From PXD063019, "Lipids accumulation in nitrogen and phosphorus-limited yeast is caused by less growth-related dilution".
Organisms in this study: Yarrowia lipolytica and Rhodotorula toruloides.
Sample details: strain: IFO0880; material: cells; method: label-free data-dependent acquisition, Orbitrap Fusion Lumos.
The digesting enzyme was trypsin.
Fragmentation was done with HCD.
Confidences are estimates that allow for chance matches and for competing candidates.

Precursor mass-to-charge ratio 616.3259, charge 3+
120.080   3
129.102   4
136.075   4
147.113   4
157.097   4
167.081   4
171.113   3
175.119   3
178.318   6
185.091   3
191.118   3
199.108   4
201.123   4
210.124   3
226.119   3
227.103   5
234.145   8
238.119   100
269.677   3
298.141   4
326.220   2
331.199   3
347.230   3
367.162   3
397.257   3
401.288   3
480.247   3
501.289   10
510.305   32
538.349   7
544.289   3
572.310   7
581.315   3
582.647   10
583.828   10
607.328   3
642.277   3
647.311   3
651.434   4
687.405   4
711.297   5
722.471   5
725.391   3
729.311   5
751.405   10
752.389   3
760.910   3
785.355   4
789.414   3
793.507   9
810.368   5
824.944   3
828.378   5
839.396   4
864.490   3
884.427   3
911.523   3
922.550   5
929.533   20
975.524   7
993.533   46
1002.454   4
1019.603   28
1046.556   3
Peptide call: TPQADESVPEAALHLLR
Conf.: near certain
Monoisotopic mass: 1845.9585 Da
Precursor mass error: -1.4 ppm
Intensity explained: 33%
Bond coverage: 14 of 16
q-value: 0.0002
Measured neutral mass: 1845.956 Da
Residues the ladder does not order: D5-E6
Fragment matches: 175.119 is y1+, 401.288 is y3+, 538.349 is y4+, 269.677 is y4++, 651.434 is y5+, 326.220 is y5++, 722.471 is y6+, 793.507 is y7+, 397.257 is y7++, 922.550 is y8+, 1019.603 is y9+, 510.305 is y9++, 725.391 is y13++, 760.910 is y14++, 824.944 is y15++, 582.647 is y16+++, 199.108 is b2+, 642.277 is b6+, 729.311 is b7+, 828.378 is b8+, 752.389 is y14-NH3++, 711.297 is b7-H2O+, 810.368 is b8-H2O+, 171.113 is a2+, 298.141 is PEA internal